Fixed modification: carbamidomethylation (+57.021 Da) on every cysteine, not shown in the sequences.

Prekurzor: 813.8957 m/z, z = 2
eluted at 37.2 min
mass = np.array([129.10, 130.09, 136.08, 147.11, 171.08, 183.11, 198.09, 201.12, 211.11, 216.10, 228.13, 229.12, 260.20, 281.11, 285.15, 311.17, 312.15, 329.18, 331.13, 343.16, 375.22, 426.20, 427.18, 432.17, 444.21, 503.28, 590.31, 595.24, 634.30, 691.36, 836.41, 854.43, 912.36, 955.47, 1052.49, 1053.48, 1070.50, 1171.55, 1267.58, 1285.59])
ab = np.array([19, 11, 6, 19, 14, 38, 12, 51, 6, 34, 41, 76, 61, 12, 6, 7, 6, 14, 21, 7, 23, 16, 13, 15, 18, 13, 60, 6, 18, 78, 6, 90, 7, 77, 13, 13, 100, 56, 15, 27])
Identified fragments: 147.11 [y1 +K] | 260.20 [y2 +L] | 375.22 [y3 +D] | 503.28 [y4 +Q] | 590.31 [y5 +S] | 691.36 [y6 +T] | 854.43 [y7 +Y] | 955.47 [y8 +T] | 1070.50 [y9 +N[Deamidated]] | 1171.55 [y10 +T] | 1285.59 [y11 +N] | 229.12 [b2 +LD] | 129.10 [y1-H2O] | 130.09 [y1-NH3] | 836.41 [y7-H2O] | 1052.49 [y9-H2O] | 1053.48 [y9-NH3] | 1267.58 [y11-H2O] | 634.30 [y11-H2O^2] | 211.11 [b2-H2O] | 201.12 [a2] | 198.09 [int NT-H2O] | 216.10 [int NT] | 228.13 [int IN] | 311.17 [int INT-H2O] | 329.18 [int INT] | 331.13 [int NTN[Deamidated]] | 343.16 [int DIN] | 432.17 [int NTN[Deamidated]T] | 444.21 [int DINT] | 136.08 [Imm-Y]
Assignment: LDINTN[Deamidated]TYTSQDLK (prob. 99%)
Theoretical neutral mass: 1625.7784 Da | Bonds covered: 12 of 13 | Observed mass: 1625.777 Da | Order taken from the database: L1-D2

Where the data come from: The sample was prepared from Homo sapiens. Proteolysis: trypsin. Fragmented by HCD.